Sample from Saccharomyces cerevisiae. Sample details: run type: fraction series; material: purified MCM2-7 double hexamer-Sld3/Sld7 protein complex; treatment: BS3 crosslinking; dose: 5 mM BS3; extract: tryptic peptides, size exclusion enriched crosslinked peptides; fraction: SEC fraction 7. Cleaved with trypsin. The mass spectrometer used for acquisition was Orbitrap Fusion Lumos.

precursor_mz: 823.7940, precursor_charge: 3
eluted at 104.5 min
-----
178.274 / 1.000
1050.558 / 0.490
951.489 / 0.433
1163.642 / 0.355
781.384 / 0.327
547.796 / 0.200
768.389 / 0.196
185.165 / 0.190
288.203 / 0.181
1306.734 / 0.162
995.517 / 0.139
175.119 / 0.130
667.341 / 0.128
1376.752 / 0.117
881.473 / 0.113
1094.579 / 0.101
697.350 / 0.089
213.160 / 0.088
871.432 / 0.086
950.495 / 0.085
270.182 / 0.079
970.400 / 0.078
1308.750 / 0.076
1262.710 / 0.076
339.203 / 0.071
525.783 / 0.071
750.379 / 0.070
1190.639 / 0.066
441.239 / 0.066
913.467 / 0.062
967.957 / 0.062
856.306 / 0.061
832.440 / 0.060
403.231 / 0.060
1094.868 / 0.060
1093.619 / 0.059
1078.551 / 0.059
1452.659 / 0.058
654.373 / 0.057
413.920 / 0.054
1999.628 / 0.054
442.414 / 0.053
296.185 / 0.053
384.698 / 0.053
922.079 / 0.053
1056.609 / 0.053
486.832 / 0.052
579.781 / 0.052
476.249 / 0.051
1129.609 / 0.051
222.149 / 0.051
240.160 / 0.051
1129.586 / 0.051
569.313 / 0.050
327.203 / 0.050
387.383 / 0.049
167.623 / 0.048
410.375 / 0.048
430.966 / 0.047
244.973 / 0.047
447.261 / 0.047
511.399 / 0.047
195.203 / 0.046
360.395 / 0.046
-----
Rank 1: VIPQLTQEAINVIVK[+42.0106]NYTDLR (fairly confident)
PTMs: acetylation on K15
Precursor mass error: -1.5 ppm
Explained intensity: 46%
Backbone bonds with an ion: 11 of 20
Organism: Saccharomyces cerevisiae
Measured neutral mass: 2468.360 Da
Peak annotations: y1 +R = 175.119; y2 +L = 288.203; y3 +D = 403.231; y5 +YT = 667.341; y6 +N = 781.384; y7 +K[+42.0106] = 951.489; y7++ = 476.249; y8 +V = 1050.558; y8++ = 525.783; y9 +I = 1163.642; y10 +V = 1262.710; y11 +N = 1376.752; b2 +VI = 213.160; b10 = 1093.619; b12 +NV = 1306.734; b11-NH3 = 1190.639; a2 = 185.165; int VK[+42.0106] = 270.182; int INV = 327.203; int IPQ = 339.203; int PQLTQE = 697.350